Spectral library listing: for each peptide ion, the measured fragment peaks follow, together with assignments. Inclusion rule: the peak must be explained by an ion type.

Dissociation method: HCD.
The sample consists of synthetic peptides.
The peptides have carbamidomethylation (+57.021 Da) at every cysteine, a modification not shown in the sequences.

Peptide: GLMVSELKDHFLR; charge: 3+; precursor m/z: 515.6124
104.0528 223 imm. M
110.0712 219 imm. H
120.0806 290 imm. F
143.1177 999 a2
171.1127 247 b2
175.1186 307 y1
189.0865 101 internal SE-CO
203.1208 559 internal MV-CO
217.0813 240 internal SE
231.1158 156 internal MV
242.1843 83 internal LK
288.2012 95 y2
302.1518 105 b3
318.1462 71 internal MVS
330.1652 82 internal SEL
408.2318 112 y6(2+)
435.2706 157 y3
464.7722 342 y7(2+)
529.2902 97 y8(2+)
563.8040 71 y9-H2O(2+)
564.2986 70 y9-NH3(2+)
572.3292 668 y4
572.8074 799 y9(2+)
622.3430 379 y10(2+)
687.3561 587 y5
815.4523 427 y6
928.5335 251 y7
1057.5767 76 y8
1144.6101 253 y9
Estimated confidence: high